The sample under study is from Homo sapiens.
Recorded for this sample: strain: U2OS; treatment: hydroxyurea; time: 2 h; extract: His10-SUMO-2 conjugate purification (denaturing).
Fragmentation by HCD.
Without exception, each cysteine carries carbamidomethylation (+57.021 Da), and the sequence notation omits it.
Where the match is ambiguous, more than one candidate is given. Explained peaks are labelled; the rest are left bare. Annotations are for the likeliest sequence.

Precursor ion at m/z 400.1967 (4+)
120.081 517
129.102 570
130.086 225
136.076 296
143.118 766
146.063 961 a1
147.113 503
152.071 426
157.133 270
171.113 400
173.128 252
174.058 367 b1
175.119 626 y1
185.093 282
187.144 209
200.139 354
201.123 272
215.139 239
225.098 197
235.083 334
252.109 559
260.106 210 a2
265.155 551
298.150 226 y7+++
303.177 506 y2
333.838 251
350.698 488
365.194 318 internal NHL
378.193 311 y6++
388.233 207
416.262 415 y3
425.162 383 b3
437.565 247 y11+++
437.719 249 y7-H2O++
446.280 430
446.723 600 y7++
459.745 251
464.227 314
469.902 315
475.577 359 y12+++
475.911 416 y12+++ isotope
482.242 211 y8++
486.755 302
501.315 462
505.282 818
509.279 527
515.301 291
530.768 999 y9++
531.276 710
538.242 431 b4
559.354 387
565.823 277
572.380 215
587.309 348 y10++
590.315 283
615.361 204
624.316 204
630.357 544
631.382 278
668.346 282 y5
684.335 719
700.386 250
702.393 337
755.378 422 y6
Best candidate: [Acetyl]-MNHLPAHSHDLQR
Confidence: 99%
Elemental formula: C67H104N24O20S | Error: -0.2 ppm | Share of listed intensity explained: 35% | Bond coverage: 11 of 12 | Taxon: Homo sapiens | Neutral mass: 1596.758 Da